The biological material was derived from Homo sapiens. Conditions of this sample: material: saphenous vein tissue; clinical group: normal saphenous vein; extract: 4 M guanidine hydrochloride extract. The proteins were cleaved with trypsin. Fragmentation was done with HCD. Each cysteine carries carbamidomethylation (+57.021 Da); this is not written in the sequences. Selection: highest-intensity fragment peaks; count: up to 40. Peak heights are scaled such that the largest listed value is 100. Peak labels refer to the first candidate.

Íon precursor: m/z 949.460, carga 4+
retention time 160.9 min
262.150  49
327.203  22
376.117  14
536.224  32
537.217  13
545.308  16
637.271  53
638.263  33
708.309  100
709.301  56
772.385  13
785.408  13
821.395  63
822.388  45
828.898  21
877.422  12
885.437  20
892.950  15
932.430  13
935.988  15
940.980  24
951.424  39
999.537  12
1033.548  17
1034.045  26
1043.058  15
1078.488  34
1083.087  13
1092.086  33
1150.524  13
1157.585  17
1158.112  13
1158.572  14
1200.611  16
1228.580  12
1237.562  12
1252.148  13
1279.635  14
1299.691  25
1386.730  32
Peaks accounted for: y2 262.150, b3 327.203, internal MED 376.117, y4 537.217, b5 545.308, y5 638.263, y6 709.301, y7 822.388, y8 951.424, b20-H2O²⁺ 1033.548, b20-NH3²⁺ 1034.045, b21-H2O²⁺ 1083.087, b21²⁺ 1092.086, y10 1150.524, b11 1200.611, y11 1237.562, b24²⁺ 1279.635, b12 1299.691, b13 1386.730
Leading candidate: LNVFAKPEATEVSPNKGTLSVMEDSAQEIATCN(+0.98)SR - uncertain, 60%; or LNVFAKPEATEVSPN(+0.98)KGTLSVMEDSAQEIATCNSR - outside chance, 15%; or LNVFAKPEATEVSPNKGTLSVMEDSAQ(+0.98)EIATCNSR - outside chance, 10%
Same sequence; the site is what is uncertain.
Protein: Basal cell adhesion molecule (BCAM, P50895)
Residues: 141-175
Protein's organism: Homo sapiens
Precursor neutral mass: 3793.811 Da